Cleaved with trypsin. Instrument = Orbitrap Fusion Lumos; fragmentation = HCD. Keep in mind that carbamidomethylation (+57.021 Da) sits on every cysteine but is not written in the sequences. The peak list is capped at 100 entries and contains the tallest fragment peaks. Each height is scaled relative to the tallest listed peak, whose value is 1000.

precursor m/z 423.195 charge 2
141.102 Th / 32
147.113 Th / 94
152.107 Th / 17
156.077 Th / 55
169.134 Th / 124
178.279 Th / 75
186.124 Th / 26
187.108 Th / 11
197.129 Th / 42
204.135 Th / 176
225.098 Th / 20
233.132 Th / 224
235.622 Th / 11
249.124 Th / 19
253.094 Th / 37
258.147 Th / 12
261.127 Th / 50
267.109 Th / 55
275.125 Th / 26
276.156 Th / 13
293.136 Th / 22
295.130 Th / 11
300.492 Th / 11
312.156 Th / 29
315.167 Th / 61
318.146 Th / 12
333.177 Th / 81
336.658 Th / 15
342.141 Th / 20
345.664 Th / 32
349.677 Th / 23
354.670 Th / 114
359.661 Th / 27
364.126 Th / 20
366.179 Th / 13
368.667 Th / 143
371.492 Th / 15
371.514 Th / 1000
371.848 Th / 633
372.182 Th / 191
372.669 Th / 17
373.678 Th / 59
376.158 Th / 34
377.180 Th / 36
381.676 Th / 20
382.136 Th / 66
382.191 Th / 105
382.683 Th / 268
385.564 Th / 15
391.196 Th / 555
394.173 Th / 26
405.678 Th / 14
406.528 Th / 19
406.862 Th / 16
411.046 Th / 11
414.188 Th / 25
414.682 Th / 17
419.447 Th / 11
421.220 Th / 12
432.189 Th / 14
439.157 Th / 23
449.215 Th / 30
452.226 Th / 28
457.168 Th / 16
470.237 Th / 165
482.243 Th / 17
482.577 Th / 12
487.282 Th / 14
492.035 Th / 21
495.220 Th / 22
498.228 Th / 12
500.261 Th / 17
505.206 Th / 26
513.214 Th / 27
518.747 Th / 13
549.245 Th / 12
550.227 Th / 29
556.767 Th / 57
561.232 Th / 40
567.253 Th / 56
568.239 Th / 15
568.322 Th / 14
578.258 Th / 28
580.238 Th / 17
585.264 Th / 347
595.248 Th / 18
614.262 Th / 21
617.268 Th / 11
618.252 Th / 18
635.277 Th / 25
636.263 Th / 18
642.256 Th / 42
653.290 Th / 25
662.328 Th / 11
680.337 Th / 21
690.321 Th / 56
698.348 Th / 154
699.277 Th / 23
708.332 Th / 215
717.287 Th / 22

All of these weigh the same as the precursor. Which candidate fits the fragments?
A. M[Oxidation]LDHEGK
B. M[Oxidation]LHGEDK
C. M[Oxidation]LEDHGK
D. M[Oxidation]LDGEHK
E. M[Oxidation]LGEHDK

Candidate A, M[Oxidation]LDHEGK. Matching the b and y ions to the spectrum gives 14 for A, 7 for B, 9 for C, 10 for D and 8 for E.

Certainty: secure, 99%
Labelled peaks: 147.11 (y1), 186.12 (y2-H2O), 187.11 (y2-NH3), 197.13 (b2-CH4SO), 204.14 (y2), 233.13 (a2), 235.62 (y4^2), 261.13 (b2), 293.14 (y5^2), 312.16 (b3-CH4SO), 315.17 (y3-H2O), 333.18 (y3), 349.68 (y6^2), 364.13 (int. DHE-H2O), 366.18 (int. LDH), 376.16 (b3), 382.14 (int. DHE), 391.20 (precursor-CH4SO^2), 414.19 (precursor-H2O^2), 414.68 (precursor-NH3^2), 439.16 (int. DHEG), 449.22 (b4-CH4SO), 452.23 (y4-H2O), 470.24 (y4), 495.22 (int. LDHE), 513.21 (b4), 567.25 (y5-H2O), 568.24 (y5-NH3), 578.26 (b5-CH4SO), 585.26 (y5), 614.26 (a5), 635.28 (b6-CH4SO), 642.26 (b5), 680.34 (y6-H2O), 698.35 (y6), 699.28 (b6)